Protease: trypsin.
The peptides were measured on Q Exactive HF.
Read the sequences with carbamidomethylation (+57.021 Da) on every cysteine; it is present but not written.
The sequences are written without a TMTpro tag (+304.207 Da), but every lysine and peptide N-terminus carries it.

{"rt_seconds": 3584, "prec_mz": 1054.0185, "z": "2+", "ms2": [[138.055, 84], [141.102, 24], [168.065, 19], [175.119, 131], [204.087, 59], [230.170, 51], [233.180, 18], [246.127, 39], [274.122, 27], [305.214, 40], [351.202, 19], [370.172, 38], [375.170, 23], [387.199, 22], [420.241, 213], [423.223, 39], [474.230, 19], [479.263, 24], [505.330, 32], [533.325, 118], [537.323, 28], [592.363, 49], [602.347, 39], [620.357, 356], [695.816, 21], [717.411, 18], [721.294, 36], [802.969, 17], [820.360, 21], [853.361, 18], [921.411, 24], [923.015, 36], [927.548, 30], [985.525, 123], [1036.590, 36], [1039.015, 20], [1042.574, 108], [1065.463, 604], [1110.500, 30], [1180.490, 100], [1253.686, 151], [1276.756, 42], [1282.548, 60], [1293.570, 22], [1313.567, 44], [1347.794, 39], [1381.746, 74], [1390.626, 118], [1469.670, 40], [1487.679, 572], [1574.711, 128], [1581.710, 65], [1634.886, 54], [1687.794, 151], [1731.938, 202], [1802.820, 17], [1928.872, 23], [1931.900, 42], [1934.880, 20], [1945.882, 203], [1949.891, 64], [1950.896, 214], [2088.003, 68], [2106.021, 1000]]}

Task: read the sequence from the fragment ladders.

With a charge of 2+, the precursor at m/z 1054.0185 amounts to 2106.022 Da as a neutral molecule.

The y ladder begins at 19.018 (water plus a proton) and is read from the C-terminus:
y1 175.119: +156.101 = R
y3 387.199: +212.080 = a gap that may be D + P (this step gives no order)
y4 474.230: +87.031 = S
y6 721.294: +247.064 = a gap that may be C(+57.02) + S (this step gives no order)
y7 820.360: +99.066 = V
y8 921.411: +101.051 = T
y10 1065.463: +144.052 = a gap that may be G + S (this step gives no order)
y11 1180.490: +115.027 = tentatively D
y12 1293.570: +113.080 = L/I
y13 1390.626: +97.056 = P
y14 1487.679: +97.053 = P
y15 1574.711: +87.032 = S
y16 1687.794: +113.083 = L/I
Mass difference, last y ion to MH+: 419.24 = D with the terminal +304.21

Take a proton (1.007) as the start and read the b series from the N-terminus:
b1 420.241: +419.234 = D with the terminal +304.21
b2 533.325: +113.084 = L/I
b3 620.357: +87.032 = S
b4 717.411: +97.054 = P
b6 927.548: +210.137 = a gap that may be L/I + P (this step gives no order)
b7 1042.574: +115.026 = tentatively D

From these steps alone: DLSPPL[gap 115.026][gap 144.052]TV[gap 247.064]S[gap 212.080]R. Any L could be I.

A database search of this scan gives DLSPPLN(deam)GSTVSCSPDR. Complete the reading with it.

115.026: N(deam), 115.027 by calculation
144.052: GS, 144.053 by calculation
247.064: SC(cam), 247.063 by calculation
212.080: PD, 212.080 by calculation
The whole peptide comes to 2106.022 Da, against 2106.022 measured.

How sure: 0.99
Peaks accounted for:
m/z 175.119: y1
m/z 305.214: tag ion
m/z 370.172: y3-NH3
m/z 387.199: y3
m/z 420.241: b1
m/z 423.223: PPLN(deam) internal
m/z 474.230: y4
m/z 505.330: a2
m/z 533.325: b2
m/z 592.363: a3
m/z 602.347: b3-H2O
m/z 620.357: b3
m/z 695.816: y13++
m/z 717.411: b4
m/z 721.294: y6
m/z 820.360: y7
m/z 921.411: y8
m/z 927.548: b6
m/z 1042.574: b7
m/z 1065.463: y10
m/z 1180.490: y11
m/z 1293.570: y12
m/z 1390.626: y13
m/z 1469.670: y14-H2O
m/z 1487.679: y14
m/z 1574.711: y15
m/z 1687.794: y16